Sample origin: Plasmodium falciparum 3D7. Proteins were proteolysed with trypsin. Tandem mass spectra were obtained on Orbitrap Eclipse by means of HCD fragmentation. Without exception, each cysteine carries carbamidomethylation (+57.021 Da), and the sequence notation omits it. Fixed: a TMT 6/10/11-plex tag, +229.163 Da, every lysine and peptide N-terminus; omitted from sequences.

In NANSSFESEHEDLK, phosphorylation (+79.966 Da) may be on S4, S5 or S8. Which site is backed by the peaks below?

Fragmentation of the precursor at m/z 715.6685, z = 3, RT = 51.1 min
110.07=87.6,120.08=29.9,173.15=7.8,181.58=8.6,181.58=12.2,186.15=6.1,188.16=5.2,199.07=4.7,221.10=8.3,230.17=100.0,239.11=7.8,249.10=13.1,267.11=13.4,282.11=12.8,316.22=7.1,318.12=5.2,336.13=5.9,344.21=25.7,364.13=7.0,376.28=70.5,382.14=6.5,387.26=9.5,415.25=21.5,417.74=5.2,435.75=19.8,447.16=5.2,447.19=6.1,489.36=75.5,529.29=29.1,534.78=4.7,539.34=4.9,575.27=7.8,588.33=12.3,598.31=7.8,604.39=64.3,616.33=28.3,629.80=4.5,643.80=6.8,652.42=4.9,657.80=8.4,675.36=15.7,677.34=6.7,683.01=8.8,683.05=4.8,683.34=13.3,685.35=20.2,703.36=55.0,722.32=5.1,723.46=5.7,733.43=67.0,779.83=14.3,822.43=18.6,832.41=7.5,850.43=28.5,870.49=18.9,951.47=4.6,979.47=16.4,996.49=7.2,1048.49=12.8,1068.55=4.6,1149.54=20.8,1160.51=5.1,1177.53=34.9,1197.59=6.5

Supporting ion data: b5 at 703.36, b6 at 850.43 and b7 at 979.47. Fit: S8, not S5. S8, not S4, is consistent with b4 at 616.33, b5 at 703.36 and b6 at 850.43. site: S8 | peptide: NANSSFES[Phospho]EHEDLK.

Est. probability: 0.99
Matched peaks: imm. H 110.07, imm. F 120.08, tag ion 230.17, int(EH-CO) 239.11, int(EH-H2O) 249.10, int(EH) 267.11, a1 316.22, b1 344.21, int(HED-H2O) 364.13, y1 376.28, int(HED) 382.14, a2 387.26, b2 415.25, y5²⁺ 435.75, y2 489.36, b3 529.29, y7-H3PO4²⁺ 534.78, a4 588.33, b4-H2O 598.31, y3 604.39, b4 616.33, b10-H3PO4²⁺ 657.80, a5 675.36, precursor-H3PO4³⁺ 683.01, precursor-H3PO4³⁺ isotope 683.34, b5-H2O 685.35, b5 703.36, b11-H3PO4²⁺ 722.32, y4 733.43, b12-H3PO4²⁺ 779.83, a6 822.43, b6-H2O 832.41, b6 850.43, y5 870.49, a7 951.47, b7 979.47, b8-H3PO4 1048.49, y7-H3PO4 1068.55, b9-H3PO4 1177.53, y8-H3PO4 1197.59